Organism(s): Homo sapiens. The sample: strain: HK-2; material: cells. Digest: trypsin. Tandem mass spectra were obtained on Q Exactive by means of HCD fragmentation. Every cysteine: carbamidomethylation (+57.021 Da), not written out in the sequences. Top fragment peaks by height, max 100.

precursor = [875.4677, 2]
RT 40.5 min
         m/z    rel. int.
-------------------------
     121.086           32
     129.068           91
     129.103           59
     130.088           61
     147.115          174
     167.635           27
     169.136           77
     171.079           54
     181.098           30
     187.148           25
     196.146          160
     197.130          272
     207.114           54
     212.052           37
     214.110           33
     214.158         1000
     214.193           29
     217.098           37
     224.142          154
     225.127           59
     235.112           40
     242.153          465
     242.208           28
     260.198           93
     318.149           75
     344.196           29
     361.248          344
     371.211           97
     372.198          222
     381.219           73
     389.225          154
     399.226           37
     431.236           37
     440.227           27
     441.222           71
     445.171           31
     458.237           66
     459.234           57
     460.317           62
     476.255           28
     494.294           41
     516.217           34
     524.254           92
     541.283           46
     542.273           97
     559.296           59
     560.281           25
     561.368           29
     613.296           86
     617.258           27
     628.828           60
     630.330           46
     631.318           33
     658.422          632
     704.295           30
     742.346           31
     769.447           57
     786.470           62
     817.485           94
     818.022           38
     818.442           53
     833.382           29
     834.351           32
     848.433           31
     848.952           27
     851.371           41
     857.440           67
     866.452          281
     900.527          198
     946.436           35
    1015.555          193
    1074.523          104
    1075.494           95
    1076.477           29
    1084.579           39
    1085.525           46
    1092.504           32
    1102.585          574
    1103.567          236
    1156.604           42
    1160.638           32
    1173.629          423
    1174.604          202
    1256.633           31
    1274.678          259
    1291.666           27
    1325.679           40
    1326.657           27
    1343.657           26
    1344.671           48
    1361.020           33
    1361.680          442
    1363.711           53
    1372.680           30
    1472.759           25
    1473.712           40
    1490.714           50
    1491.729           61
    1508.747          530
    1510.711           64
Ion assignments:
ion	m/z
y1	147.12
y2	260.20
y3	361.25
y4	460.32
y5	561.37
y6	658.42
y7	786.47
y8	900.53
y9	1015.56
y10	1102.59
y11	1173.63
y12	1274.68
y13	1361.68
y14	1508.75
b2	242.15
b3	389.23
b4	476.26
b10	1092.50
b14	1490.71
y1-H2O	129.10
y1-NH3	130.09
y7-NH3	769.45
y10-H2O	1084.58
y11-NH3	1156.60
y12-H2O	1256.63
y12-H2O 2+	628.83
y13-NH3	1344.67
y14-NH3	1491.73
b2-H2O	224.14
b2-NH3	225.13
b3-H2O	371.21
b3-NH3	372.20
b4-H2O	458.24
b4-NH3	459.23
b5-H2O	559.30
b5-NH3	560.28
b6-H2O	630.33
b6-NH3	631.32
b8-NH3	833.38
b9-H2O	946.44
b10-NH3	1075.49
b14-NH3	1473.71
a2	214.16
precursor-H2O 2+	866.45
internal FS-CO	207.11
internal FS-H2O	217.10
internal FS	235.11
internal PTVT	399.23
internal SDNQ	445.17
Best candidate: QIFSTASDNQPTVTIK
Match confidence: high, 99%
Formula: C76H124N20O27; Explained intensity: 72%; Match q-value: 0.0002; Source protein: Endoplasmic reticulum chaperone BiP (HSPA5, P11021); Precursor neutral mass: 1748.921 Da; Stretches of unproven order: Q1-I2